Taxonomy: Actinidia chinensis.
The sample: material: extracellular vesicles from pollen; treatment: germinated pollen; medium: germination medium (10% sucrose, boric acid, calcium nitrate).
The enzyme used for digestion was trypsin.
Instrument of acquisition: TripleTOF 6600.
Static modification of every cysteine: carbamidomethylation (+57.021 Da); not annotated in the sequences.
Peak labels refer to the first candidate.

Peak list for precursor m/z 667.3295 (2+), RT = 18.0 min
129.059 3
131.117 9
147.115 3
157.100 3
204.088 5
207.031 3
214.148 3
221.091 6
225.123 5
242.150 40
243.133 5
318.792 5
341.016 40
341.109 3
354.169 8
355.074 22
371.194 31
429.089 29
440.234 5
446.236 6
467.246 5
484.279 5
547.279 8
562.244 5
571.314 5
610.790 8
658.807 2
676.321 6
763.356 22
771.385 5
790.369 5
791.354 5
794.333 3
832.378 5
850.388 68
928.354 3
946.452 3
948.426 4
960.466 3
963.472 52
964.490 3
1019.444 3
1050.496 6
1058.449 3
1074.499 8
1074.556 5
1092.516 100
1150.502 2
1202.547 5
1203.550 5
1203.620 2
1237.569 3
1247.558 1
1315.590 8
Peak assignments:
m/z 147.12: y1
m/z 225.12: b2-NH3
m/z 242.15: b2
m/z 243.13: internal-EL
m/z 354.17: b3-NH3
m/z 371.19: b3
m/z 446.24: y4
m/z 467.25: b4-NH3
m/z 484.28: b4
m/z 547.28: y5
m/z 571.31: b5
m/z 610.79: y11++
m/z 676.32: y6
m/z 763.36: y7
m/z 832.38: y8-H2O
m/z 850.39: y8
m/z 946.45: y9-NH3
m/z 963.47: y9
m/z 1074.50: y10-H2O
m/z 1092.52: y10
m/z 1202.55: y11-H2O
m/z 1203.55: y11-NH3
What it could be:
#1 LQELSSETNNAK 0.99
Mods: none
Theoretical neutral mass: 1332.6521 Da
Bonds covered: 9 of 11
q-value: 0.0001
Residues the ladder does not order: N9-A11